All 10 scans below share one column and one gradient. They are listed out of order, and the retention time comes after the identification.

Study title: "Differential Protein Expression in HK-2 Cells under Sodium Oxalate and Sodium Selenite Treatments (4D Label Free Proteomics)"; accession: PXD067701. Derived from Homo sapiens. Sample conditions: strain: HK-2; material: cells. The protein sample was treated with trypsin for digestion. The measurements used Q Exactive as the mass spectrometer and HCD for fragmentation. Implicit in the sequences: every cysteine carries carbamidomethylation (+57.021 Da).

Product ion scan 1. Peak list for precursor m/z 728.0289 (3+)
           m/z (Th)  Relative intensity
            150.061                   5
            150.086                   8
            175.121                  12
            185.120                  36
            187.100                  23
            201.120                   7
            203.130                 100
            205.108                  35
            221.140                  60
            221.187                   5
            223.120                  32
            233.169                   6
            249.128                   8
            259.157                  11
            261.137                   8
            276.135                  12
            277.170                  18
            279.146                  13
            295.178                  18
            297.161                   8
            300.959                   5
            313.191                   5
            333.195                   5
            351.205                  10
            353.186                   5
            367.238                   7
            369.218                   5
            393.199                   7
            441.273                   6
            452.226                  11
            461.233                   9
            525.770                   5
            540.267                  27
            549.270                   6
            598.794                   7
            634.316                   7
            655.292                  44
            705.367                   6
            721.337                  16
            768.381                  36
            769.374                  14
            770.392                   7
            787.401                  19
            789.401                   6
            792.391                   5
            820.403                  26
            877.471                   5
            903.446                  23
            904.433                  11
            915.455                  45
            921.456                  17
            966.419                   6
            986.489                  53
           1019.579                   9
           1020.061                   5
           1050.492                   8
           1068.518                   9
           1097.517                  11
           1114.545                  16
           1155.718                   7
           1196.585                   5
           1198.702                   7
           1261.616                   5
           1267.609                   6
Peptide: DPNHSGLVTFQAFIDFMSR (confidence 99%)
What each peak is: y1+ at 175.121, int TF at 249.128, int FQ at 276.135, y3+ at 393.199, b9-H2O++ at 452.226, b9++ at 461.233, b10-H2O++ at 525.770, y4+ at 540.267, y9-NH3++ at 549.270, b11++ at 598.794, b12++ at 634.316, y5+ at 655.292, b7+ at 721.337, y6+ at 768.381, b8+ at 820.403, b9-H2O+ at 903.446, b9-NH3+ at 904.433, y7+ at 915.455, b9+ at 921.456, y8+ at 986.489, b10+ at 1068.518, y9-NH3+ at 1097.517, y9+ at 1114.545, b11+ at 1196.585, y10+ at 1261.616, b12+ at 1267.609
Recorded at 142.1 min

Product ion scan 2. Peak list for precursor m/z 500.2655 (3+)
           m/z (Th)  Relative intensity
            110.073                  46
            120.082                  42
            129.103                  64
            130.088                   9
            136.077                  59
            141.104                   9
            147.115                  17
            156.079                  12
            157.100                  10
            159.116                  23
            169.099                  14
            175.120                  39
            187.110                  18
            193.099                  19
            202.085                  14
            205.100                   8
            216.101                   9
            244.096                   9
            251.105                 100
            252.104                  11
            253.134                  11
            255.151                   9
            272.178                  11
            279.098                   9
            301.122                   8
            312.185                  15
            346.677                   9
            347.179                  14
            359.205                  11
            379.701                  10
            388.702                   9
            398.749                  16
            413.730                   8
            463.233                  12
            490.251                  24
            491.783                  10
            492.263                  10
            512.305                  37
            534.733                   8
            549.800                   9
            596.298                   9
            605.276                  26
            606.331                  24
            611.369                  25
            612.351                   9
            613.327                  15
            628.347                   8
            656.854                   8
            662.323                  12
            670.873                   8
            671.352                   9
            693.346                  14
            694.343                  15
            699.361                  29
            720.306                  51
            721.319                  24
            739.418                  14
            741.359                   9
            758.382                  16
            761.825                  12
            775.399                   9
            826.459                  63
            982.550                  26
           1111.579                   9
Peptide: VSSNEGVSQVSLHR (confidence 99%)
What each peak is: imm. H at 110.073, a2+ at 159.116, b2-H2O+ at 169.099, y1+ at 175.120, b2+ at 187.110, y2+ at 312.185, y7++ at 413.730, y9++ at 491.783, y4+ at 512.305, y5+ at 611.369, y11++ at 613.327, y6+ at 739.418, y7+ at 826.459, y9+ at 982.550, y10+ at 1111.579
Recorded at 18.3 min

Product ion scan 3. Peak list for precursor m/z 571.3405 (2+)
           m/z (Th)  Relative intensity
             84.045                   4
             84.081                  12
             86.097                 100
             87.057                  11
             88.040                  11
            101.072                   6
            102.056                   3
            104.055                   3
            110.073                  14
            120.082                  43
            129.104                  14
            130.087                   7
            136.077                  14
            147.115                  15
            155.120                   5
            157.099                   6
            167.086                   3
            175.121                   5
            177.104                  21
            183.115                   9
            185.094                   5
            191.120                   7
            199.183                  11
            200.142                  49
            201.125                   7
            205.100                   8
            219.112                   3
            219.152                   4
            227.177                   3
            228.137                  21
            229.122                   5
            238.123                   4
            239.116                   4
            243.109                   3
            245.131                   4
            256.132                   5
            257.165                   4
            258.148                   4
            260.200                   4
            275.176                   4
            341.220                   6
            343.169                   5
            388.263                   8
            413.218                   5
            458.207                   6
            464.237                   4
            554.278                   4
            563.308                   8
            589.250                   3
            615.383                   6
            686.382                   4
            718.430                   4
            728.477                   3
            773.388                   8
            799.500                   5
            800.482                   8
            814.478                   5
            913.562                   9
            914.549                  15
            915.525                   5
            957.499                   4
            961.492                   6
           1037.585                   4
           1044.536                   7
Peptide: NLDALLNQLK (confidence 99%)
What each peak is: imm. Q-NH3 at 84.045, imm. K-NH3 at 84.081, imm. L/I at 86.097, a1+ at 87.057, imm. D at 88.040, imm. Q at 101.072, y1-H2O+ at 129.104, y1-NH3+ at 130.087, y1+ at 147.115, int LL-CO at 199.183, a2+ at 200.142, int LD-CO at 201.125, int LL at 227.177, b2+ at 228.137, int LD at 229.122, y2+ at 260.200, int LLN at 341.220, b3+ at 343.169, y3+ at 388.263, y5+ at 615.383, y6+ at 728.477, y7+ at 799.500, y8+ at 914.549
Recorded at 86.2 min

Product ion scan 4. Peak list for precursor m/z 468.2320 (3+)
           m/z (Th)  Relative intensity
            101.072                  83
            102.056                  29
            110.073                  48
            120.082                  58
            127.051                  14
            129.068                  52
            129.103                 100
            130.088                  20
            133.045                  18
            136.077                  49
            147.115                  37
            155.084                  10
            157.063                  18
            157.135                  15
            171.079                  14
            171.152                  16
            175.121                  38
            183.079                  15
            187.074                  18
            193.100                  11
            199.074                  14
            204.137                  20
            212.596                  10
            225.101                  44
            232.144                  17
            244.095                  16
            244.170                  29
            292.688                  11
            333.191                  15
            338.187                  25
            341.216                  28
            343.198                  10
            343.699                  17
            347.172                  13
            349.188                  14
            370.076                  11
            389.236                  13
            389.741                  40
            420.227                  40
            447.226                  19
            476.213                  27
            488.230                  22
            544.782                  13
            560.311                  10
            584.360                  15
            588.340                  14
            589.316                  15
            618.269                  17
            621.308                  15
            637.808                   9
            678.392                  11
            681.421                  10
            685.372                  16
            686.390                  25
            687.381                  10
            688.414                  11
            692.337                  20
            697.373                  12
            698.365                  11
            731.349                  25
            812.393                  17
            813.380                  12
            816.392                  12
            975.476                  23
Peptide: GADAIYDHINEGK (confidence 99%)
What each peak is: a2+ at 101.072, imm. E at 102.056, imm. H at 110.073, b2+ at 129.068, y1-H2O+ at 129.103, y1-NH3+ at 130.088, imm. Y at 136.077, y1+ at 147.115, y2+ at 204.137, b3+ at 244.095, y6++ at 349.188, y4+ at 447.226, y8++ at 488.230, y9++ at 544.782, y5+ at 560.311, y11++ at 637.808, y6+ at 697.373, y7+ at 812.393, y8+ at 975.476
Recorded at 20.6 min

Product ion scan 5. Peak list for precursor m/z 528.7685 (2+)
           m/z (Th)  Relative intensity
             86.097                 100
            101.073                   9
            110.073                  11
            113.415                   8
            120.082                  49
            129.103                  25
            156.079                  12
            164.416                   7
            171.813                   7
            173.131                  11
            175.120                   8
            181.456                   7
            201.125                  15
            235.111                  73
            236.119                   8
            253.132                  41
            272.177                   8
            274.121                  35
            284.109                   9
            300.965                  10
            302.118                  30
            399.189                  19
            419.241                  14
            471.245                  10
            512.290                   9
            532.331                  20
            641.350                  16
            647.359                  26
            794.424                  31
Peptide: DFFDIFPR (confidence 99%)
What each peak is: imm. L/I at 86.097, imm. F at 120.082, y1+ at 175.120, a2+ at 235.111, y2+ at 272.177, y3+ at 419.241, y7++ at 471.245, y4+ at 532.331, y5+ at 647.359, y6+ at 794.424
Recorded at 126.3 min

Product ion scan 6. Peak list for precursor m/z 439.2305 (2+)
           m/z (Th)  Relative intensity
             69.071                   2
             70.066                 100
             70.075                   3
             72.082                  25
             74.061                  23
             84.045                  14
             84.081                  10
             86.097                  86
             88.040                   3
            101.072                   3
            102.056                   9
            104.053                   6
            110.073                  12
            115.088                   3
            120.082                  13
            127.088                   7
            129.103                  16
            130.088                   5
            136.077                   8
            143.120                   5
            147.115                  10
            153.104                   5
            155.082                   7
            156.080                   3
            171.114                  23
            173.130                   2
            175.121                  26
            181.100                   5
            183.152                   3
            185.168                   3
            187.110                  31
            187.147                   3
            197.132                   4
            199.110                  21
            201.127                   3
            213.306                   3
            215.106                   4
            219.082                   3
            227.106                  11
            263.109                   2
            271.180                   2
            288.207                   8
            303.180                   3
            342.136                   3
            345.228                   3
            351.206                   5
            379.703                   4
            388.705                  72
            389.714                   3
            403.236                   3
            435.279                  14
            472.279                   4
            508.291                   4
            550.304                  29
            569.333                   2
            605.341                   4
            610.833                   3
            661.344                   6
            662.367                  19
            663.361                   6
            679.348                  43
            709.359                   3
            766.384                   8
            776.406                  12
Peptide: TPEDFIR (confidence 99%)
What each peak is: imm. P at 70.066, a1+ at 74.061, imm. E-H2O at 84.045, imm. L/I at 86.097, imm. D at 88.040, imm. E at 102.056, imm. F at 120.082, a2+ at 171.114, y1+ at 175.121, b2-H2O+ at 181.100, b2+ at 199.110, int PE at 227.106, y2-NH3+ at 271.180, y2+ at 288.207, int PED at 342.136, y6-H2O++ at 379.703, y6++ at 388.705, y3+ at 435.279, y4+ at 550.304, y5-H2O+ at 661.344, y5+ at 679.348, y6+ at 776.406
Recorded at 24.1 min

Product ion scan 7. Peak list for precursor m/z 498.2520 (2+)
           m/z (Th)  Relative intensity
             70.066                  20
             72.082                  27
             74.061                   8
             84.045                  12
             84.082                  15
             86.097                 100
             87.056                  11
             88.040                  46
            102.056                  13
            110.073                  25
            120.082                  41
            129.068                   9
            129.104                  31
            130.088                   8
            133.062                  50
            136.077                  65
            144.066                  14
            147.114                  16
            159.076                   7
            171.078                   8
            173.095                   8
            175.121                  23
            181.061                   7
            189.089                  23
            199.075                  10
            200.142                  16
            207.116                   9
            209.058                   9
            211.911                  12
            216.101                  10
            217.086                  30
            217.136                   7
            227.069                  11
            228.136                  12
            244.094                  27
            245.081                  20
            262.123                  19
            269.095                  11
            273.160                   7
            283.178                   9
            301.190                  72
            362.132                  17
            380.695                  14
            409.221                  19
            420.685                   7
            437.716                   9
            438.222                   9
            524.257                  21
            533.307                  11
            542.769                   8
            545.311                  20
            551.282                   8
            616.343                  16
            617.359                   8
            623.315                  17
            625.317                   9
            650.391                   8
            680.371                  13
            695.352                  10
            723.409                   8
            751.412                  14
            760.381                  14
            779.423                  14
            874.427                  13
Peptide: DTYAPFPGK (confidence 99%)
What each peak is: imm. P at 70.066, imm. T at 74.061, imm. K-NH3 at 84.082, a1+ at 88.040, imm. F at 120.082, y1-H2O+ at 129.104, y1-NH3+ at 130.088, imm. Y at 136.077, y1+ at 147.114, a2+ at 189.089, b2-H2O+ at 199.075, b2+ at 217.086, y5++ at 273.160, y3-H2O+ at 283.178, y3+ at 301.190, b3-H2O+ at 362.132, y5+ at 545.311, y6+ at 616.343, y7+ at 779.423
Recorded at 26.2 min

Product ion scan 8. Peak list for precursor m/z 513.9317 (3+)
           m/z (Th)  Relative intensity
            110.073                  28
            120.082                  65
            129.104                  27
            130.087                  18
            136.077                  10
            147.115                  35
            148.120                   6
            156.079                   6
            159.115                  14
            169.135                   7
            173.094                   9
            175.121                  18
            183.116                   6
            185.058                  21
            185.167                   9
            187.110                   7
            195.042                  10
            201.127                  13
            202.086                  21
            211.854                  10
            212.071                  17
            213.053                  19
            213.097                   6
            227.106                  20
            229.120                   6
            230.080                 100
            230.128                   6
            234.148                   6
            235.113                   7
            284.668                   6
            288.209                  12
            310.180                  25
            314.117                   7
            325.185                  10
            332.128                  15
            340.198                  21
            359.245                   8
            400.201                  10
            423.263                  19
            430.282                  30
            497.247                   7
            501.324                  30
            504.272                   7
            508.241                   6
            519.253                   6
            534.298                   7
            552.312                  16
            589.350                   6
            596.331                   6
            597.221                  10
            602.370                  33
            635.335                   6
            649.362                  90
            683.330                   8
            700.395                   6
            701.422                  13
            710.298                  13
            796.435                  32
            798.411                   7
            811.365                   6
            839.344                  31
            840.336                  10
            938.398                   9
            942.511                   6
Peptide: DSHPCLEVTAAALR (confidence 99%)
What each peak is: imm. H at 110.073, y1+ at 175.121, b2-H2O+ at 185.058, y2+ at 288.209, y3+ at 359.245, y4+ at 430.282, y5+ at 501.324, int HPCL at 508.241, y10++ at 552.312, b5+ at 597.221, y6+ at 602.370, b13++ at 683.330, b6+ at 710.298, b7+ at 839.344, b8+ at 938.398
Recorded at 38.8 min

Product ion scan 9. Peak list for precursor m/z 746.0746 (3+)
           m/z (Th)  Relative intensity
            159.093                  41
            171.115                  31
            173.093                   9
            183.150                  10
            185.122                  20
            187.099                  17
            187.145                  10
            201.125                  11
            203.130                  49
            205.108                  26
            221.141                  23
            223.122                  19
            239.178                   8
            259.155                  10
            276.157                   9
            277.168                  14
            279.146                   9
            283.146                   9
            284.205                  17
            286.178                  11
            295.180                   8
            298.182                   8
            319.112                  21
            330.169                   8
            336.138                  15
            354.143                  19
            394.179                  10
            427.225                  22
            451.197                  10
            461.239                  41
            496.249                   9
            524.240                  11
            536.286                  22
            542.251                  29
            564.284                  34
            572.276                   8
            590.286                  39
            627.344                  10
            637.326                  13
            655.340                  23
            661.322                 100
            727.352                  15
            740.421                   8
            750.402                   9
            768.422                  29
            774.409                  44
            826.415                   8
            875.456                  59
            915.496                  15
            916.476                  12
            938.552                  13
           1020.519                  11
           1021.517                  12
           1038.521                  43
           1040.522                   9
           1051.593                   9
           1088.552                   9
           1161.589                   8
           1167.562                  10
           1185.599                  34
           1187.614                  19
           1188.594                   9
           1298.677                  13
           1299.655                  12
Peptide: GLLPSLEDLLFYTIAEGQEK (confidence 99%)
What each peak is: b2+ at 171.115, y2+ at 276.157, int TIA at 286.178, int LPS at 298.182, int SLE at 330.169, int PSLE at 427.225, y4+ at 461.239, int PSLED at 542.251, y5-H2O+ at 572.276, y5+ at 590.286, int PSLEDL at 655.340, y6+ at 661.322, y7+ at 774.409, y8+ at 875.456, y9-H2O+ at 1020.519, y9-H2O+ 13C at 1021.517, y9+ at 1038.521, y10+ at 1185.599, y11+ at 1298.677
Recorded at 146.4 min

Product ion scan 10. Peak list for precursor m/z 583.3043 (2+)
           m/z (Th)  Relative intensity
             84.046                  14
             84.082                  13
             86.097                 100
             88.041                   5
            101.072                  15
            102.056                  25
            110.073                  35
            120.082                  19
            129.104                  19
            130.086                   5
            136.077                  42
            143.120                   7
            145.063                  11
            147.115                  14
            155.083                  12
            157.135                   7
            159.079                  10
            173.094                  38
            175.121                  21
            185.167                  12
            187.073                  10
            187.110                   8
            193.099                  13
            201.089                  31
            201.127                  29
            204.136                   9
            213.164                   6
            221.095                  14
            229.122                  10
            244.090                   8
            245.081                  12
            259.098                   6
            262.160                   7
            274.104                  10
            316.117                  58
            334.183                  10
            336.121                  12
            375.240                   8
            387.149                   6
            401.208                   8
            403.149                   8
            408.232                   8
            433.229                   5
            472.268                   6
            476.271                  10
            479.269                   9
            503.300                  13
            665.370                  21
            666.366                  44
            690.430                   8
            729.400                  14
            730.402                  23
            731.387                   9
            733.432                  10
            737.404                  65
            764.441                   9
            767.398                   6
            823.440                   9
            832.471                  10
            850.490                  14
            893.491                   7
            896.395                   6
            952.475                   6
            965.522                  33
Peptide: AEDIAYQLSR (confidence 99%)
What each peak is: imm. E-H2O at 84.046, imm. L/I at 86.097, imm. D at 88.041, imm. Q at 101.072, imm. E at 102.056, imm. Y at 136.077, a2+ at 173.094, y1+ at 175.121, b2+ at 201.089, int LS at 201.127, int DI at 229.122, int ED at 245.081, b3+ at 316.117, y3+ at 375.240, y4+ at 503.300, y5+ at 666.366, y6+ at 737.404, y7-H2O+ at 832.471, y7+ at 850.490, y8+ at 965.522
Recorded at 25.7 min